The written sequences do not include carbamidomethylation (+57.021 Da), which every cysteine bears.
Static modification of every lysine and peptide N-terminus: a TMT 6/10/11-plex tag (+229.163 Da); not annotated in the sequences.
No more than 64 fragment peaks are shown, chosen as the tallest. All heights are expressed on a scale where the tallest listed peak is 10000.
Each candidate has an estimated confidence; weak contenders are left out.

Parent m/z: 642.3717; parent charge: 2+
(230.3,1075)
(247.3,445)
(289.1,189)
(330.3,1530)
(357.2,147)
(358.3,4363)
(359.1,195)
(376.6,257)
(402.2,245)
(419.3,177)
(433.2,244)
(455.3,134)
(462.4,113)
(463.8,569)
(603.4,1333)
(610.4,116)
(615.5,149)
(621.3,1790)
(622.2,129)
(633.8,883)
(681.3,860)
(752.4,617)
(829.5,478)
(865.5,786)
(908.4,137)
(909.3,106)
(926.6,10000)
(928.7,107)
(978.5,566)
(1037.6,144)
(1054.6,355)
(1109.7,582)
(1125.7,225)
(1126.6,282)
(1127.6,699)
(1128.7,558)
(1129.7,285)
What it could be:
1. QPPEAILMR [confident]
Mods: only the fixed ones | Molecular formula: C54[13C]4H99N14[15N]O15S | Calculated monoisotopic mass: 1282.7270 Da | Intensity explained: 72% | Cleavages seen: 7 of 8 | Protein match: Actin binding protein (PAPYR_5280, A0ABQ8UHQ0) | Residues: 171-179 | Taxon: Paratrimastix pyriformis | Neutral mass: 1282.729 Da
Ion assignments: a1 = 330.3 | b1 = 358.3 | y3-NH3 = 402.2 | y3 = 419.3 | b2 = 455.3 | y8++ = 463.8 | y5 = 603.4 | b4 = 681.3 | b5 = 752.4 | y7 = 829.5 | b6 = 865.5 | y8 = 926.6 | b7 = 978.5 | b8 = 1109.7

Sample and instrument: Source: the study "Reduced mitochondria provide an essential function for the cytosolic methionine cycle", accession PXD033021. The origin of the sample is Paratrimastix pyriformis. Sample details: material: cells; tmt channels: differential centrifugation subcellular fractions (LOPIT). Digestion: trypsin. The fragmentation method was CID, and the measurements were made on Orbitrap Fusion. The fragment scans are low resolution (about ±0.5 m/z).